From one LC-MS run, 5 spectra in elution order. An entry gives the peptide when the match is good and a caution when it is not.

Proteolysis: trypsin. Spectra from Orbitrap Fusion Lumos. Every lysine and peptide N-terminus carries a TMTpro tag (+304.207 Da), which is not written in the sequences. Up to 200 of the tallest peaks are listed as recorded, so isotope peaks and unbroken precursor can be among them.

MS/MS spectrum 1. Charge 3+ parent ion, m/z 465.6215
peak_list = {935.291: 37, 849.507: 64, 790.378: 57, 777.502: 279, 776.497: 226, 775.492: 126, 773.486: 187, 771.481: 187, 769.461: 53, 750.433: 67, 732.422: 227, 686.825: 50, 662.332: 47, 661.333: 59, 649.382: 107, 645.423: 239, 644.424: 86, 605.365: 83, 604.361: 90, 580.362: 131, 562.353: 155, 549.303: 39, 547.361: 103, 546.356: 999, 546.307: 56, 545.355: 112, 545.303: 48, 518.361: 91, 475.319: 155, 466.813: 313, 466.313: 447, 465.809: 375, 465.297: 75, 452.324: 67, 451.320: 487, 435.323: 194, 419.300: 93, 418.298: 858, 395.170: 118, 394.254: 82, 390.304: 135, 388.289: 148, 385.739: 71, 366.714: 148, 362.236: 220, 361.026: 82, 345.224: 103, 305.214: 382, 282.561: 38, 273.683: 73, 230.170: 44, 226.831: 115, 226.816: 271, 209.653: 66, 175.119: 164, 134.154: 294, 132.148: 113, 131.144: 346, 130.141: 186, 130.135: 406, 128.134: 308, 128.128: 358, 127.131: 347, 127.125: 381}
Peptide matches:
#1 LQVTS(-18.01)EK (low)
#2 LQVT(-18.01)SEK (very low)
The doubt is over which residue is modified.
Peak assignments (best match): 451.320 y1, 580.362 y2, 649.382 y3, 750.433 y4, 849.507 y5, 418.298 b1, 546.356 b2, 645.423 b3, 562.353 y2-H2O, 732.422 y4-H2O, 366.714 y4-H2O++, 390.304 a1, 518.361 a2, 305.214 intact tag, 127.125 reporter ion, 127.131 reporter ion, 128.128 reporter ion, 128.134 reporter ion, 130.135 reporter ion, 130.141 reporter ion, 131.144 reporter ion, 132.148 reporter ion, 134.154 reporter ion, 419.300 b1 isotope, 452.324 y1 isotope, 547.361 b2 isotope

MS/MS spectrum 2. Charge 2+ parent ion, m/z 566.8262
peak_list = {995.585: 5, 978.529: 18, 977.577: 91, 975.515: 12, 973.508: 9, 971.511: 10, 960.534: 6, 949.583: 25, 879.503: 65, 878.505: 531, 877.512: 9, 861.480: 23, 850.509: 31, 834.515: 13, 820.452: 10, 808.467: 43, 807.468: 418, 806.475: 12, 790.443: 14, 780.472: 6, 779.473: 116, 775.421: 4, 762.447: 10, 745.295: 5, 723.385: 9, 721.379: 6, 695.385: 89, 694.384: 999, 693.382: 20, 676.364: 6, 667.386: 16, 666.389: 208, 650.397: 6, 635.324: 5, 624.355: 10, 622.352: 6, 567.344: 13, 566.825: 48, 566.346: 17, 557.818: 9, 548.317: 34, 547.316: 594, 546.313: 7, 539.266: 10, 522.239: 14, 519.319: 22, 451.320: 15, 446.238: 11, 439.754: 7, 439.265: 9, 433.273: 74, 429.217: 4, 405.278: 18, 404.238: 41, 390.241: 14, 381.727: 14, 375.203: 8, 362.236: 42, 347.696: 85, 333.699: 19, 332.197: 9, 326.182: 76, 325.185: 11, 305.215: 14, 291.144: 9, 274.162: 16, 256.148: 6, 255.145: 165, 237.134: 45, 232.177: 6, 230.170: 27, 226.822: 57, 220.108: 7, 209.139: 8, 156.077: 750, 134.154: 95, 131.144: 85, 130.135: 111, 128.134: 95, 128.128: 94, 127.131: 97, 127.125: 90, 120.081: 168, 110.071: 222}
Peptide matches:
#1 GANFIAVH (very high)
Error: +1.5 ppm; Share of listed intensity explained: 91%; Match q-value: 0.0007
Peak assignments: 156.077 y1, 255.145 y2, 326.182 y3, 439.265 y4, 362.236 b1, 433.273 b2, 547.316 b3, 694.384 b4, 807.468 b5, 878.505 b6, 977.577 b7, 237.134 y2-H2O, 790.443 b5-NH3, 861.480 b6-NH3, 405.278 a2, 519.319 a3, 666.389 a4, 779.473 a5, 850.509 a6, 949.583 a7, 557.818 prec-H2O++, 566.825 prec++, 332.197 internal FIA, 375.203 internal NFI, 446.238 internal ANFI, 110.071 imm. H, 120.081 imm. F, 305.215 intact tag, 127.125 reporter ion, 127.131 reporter ion, 128.128 reporter ion, 128.134 reporter ion, 130.135 reporter ion, 131.144 reporter ion, 134.154 reporter ion, 256.148 y2 isotope, 548.317 b3 isotope, 667.386 a4 isotope, 695.385 b4 isotope, 780.472 a5 isotope, 808.467 b5 isotope, 879.503 b6 isotope

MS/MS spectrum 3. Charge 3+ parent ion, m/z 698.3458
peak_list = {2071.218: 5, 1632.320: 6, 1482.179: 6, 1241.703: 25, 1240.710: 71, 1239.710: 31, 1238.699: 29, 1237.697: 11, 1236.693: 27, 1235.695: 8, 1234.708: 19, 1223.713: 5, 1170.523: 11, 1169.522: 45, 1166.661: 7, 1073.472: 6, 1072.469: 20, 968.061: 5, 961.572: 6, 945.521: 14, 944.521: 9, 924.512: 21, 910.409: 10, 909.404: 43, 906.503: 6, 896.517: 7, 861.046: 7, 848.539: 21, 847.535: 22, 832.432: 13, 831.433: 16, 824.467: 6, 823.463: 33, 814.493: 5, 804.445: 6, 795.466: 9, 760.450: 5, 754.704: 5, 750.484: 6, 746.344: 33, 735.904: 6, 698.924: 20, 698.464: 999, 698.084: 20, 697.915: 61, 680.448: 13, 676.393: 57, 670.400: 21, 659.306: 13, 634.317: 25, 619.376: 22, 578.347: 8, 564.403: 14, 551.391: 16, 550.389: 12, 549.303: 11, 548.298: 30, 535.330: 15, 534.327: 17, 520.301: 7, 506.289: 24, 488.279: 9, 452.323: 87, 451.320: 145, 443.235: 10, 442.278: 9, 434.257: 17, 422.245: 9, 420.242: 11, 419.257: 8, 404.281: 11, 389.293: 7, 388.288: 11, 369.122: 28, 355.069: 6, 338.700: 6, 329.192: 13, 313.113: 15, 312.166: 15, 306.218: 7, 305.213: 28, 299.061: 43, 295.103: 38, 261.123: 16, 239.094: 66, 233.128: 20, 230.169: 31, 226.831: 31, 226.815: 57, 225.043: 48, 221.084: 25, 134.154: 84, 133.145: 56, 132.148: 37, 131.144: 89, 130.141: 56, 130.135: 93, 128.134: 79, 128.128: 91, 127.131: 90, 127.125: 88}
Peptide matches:
#1 NSLGFTPYYSSQ(+0.98)NPGR (high)
Error: -1.5 ppm; Share of listed intensity explained: 33%; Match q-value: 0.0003
Peak assignments: 329.192 y3, 443.235 y4, 659.306 y6, 746.344 y7, 909.404 y8, 1072.469 y9, 1169.522 y10, 419.257 b1, 506.289 b2, 619.376 b3, 676.393 b4, 823.463 b5, 924.512 b6, 312.166 y3-NH3, 488.279 b2-H2O, 906.503 b6-H2O, 795.466 a5, 896.517 a6, 305.213 intact tag, 127.125 reporter ion, 127.131 reporter ion, 128.128 reporter ion, 128.134 reporter ion, 130.135 reporter ion, 130.141 reporter ion, 131.144 reporter ion, 132.148 reporter ion, 133.145 reporter ion, 134.154 reporter ion, 306.218 intact tag isotope, 824.467 b5 isotope, 910.409 y8 isotope, 1073.472 y9 isotope, 1170.523 y10 isotope

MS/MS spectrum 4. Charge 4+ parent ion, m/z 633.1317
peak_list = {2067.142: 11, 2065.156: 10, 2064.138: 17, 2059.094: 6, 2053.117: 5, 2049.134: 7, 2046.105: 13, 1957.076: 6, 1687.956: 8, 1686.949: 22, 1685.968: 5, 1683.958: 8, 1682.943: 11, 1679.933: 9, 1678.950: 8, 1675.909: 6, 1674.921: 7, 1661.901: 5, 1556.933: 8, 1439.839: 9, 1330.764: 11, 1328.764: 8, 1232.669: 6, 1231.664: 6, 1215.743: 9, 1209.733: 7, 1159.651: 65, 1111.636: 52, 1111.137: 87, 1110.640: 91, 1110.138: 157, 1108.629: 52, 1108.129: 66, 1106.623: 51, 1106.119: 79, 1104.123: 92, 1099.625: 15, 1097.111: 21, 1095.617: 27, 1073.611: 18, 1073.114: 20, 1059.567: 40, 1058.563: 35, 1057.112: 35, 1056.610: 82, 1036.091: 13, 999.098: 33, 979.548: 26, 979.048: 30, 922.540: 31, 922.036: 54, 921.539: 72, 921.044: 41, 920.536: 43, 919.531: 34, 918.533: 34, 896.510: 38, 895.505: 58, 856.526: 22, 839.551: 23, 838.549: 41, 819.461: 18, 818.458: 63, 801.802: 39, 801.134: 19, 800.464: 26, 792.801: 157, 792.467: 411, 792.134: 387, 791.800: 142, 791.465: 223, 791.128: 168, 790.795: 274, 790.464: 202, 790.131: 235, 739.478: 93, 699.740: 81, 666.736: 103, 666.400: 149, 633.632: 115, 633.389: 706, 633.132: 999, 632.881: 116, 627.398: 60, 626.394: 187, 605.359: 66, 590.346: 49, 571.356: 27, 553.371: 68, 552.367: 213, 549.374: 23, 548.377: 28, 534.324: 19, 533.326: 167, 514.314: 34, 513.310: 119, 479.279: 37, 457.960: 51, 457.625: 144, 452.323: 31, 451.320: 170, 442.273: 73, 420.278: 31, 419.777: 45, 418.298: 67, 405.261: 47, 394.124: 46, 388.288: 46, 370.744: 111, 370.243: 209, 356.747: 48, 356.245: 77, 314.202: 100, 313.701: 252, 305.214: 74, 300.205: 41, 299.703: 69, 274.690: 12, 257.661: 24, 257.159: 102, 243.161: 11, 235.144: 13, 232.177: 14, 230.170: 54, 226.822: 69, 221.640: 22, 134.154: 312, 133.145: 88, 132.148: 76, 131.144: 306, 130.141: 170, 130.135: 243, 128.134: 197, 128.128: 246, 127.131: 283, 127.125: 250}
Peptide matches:
#1 LN(+0.98)GVELLDKETTRK (very high)
Error: -0.7 ppm; Share of listed intensity explained: 47%; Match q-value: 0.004
Peak assignments: 451.320 y1, 405.261 y4++, 457.625 y6+++, 856.526 y9++, 571.356 y9+++, 999.098 y12++, 666.400 y12+++, 1056.610 y13++, 418.298 b1, 533.326 b2, 590.346 b3, 818.458 b5, 1159.651 b8, 921.539 y5-NH3, 790.464 a5, 633.132 prec++++, 305.214 intact tag, 127.125 reporter ion, 127.131 reporter ion, 128.128 reporter ion, 128.134 reporter ion, 130.135 reporter ion, 130.141 reporter ion, 131.144 reporter ion, 132.148 reporter ion, 133.145 reporter ion, 134.154 reporter ion, 452.323 y1 isotope, 457.960 y6+++ isotope, 534.324 b2 isotope, 633.389 prec++++ isotope, 666.736 y12+++ isotope, 819.461 b5 isotope, 922.540 y5-NH3 isotope, 1057.112 y13++ isotope

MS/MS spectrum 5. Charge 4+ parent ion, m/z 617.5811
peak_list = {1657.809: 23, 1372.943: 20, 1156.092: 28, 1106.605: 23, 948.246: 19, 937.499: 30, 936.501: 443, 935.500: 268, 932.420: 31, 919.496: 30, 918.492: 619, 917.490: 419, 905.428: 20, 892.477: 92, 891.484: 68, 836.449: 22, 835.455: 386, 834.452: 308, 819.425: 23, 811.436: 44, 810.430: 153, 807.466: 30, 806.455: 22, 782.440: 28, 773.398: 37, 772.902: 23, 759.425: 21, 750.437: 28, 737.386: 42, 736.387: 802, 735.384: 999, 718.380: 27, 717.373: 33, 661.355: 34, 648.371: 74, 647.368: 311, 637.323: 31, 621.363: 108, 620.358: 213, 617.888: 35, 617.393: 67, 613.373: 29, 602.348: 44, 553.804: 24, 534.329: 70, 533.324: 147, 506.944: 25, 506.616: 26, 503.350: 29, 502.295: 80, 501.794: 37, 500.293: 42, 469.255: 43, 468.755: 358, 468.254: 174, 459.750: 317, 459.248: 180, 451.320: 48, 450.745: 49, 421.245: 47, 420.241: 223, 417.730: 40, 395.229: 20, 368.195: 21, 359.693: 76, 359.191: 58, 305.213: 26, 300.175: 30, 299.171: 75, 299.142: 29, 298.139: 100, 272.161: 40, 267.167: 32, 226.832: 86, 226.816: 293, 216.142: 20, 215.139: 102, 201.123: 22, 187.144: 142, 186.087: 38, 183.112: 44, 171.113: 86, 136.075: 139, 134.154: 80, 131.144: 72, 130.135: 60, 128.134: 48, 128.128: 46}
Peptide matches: unknown